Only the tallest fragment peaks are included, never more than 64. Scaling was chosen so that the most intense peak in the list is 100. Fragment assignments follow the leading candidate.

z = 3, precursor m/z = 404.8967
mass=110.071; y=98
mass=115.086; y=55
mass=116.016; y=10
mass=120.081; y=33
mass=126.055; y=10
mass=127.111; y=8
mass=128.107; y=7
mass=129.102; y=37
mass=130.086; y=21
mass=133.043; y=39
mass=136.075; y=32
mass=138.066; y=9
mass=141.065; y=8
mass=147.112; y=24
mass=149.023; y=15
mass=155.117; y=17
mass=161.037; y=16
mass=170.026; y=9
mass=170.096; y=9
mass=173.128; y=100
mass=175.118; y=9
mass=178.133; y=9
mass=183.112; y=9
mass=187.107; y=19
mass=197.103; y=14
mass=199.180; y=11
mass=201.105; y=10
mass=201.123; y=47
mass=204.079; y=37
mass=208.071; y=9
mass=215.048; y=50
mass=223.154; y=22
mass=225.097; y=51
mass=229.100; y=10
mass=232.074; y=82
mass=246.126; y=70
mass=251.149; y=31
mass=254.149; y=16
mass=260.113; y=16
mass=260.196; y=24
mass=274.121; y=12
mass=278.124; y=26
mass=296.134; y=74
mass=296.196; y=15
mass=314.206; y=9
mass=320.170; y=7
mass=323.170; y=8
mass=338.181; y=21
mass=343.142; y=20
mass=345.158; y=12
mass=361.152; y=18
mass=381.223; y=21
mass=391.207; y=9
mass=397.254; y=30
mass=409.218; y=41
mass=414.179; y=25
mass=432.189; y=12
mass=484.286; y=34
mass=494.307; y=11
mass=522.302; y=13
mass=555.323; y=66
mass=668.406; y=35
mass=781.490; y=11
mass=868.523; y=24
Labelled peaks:
  147.112 y1+
  260.196 y2+
  397.254 y3+
  484.286 y4+
  555.323 y5+
  668.406 y6+
  781.490 y7+
  868.523 y8+
  232.074 b2+
  345.158 b3+
  432.189 b4+
  129.102 y1-H2O+
  130.086 y1-NH3+
  414.179 b4-H2O+
  204.079 a2+
  278.124 int(ASH-H2O)
  296.134 int(ASH)
  296.196 int(ISL-H2O)
  314.206 int(ISL)
  320.170 int(SHL-H2O)
  338.181 int(SHL)
  343.142 int(C[Carbamidomethyl]IS-H2O)
  361.152 int(C[Carbamidomethyl]IS)
  409.218 int(LASH)
  110.071 Imm-H
  133.043 Imm-C(cam)
Ranked matches: {"AC[Carbamidomethyl]ISLLASHLK": "99%"}
Mods: carbamidomethylation on C2 | Formula: C53H93N15O15S | Explained intensity: 51% | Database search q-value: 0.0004 | Source protein: Adenine phosphoribosyltransferase (APRT, F6RHD5) | Protein's organism: Equus caballus | Neutral mass: 1211.668 Da

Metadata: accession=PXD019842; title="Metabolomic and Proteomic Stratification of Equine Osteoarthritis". This one is from Equus caballus. Sample details: material: synovial fluid; extract: ProteoMiner depleted. Peptides were generated by digestion with trypsin. For these measurements the instrument was Q Exactive.